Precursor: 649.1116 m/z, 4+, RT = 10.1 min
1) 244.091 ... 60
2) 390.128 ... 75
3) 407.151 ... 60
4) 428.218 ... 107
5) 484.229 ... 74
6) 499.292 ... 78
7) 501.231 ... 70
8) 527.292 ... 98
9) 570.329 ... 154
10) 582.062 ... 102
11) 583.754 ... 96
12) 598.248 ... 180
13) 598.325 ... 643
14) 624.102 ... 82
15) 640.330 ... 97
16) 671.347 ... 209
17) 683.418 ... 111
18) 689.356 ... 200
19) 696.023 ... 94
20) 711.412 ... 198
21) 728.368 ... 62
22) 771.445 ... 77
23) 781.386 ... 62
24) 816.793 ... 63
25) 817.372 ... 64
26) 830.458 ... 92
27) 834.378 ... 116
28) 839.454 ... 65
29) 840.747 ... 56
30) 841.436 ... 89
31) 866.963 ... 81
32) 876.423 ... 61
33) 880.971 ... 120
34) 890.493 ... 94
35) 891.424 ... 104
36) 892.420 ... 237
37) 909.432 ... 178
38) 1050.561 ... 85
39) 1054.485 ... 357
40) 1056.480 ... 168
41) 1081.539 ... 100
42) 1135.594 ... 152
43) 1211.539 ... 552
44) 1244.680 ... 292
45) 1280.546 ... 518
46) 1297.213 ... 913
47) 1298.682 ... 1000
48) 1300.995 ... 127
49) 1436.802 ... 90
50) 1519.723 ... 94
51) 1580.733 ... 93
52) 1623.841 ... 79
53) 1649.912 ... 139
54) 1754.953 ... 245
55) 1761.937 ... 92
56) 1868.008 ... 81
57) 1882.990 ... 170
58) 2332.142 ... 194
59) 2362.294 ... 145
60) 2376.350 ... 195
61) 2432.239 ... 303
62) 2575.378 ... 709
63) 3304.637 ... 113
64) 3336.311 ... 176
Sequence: ERAAVAIQSQFRKFQKKKAGSQS
Estimated confidence: 0.90
Elemental formula: C113H189N37O33
Monoisotopic mass: 2592.4249 Da
Precursor error: -2.9 ppm
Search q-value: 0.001
Order taken from the database: E1-A4, S9-Q15, K16-Q22
Matched peaks:
1754.953,y15
1882.990,y16
428.218,b4
527.292,b5
598.325,b6
711.412,b7
839.454,b8
880.971,b15^2
1244.680,b22^2
1649.912,y14-H2O
499.292,a5
570.329,a6
1297.213,prec^2

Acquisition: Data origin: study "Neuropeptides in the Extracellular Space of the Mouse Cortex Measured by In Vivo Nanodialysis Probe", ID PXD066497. The sample was obtained from Mus musculus. Sample preparation did not include digestion with a protease. Acquired on timsTOF Pro.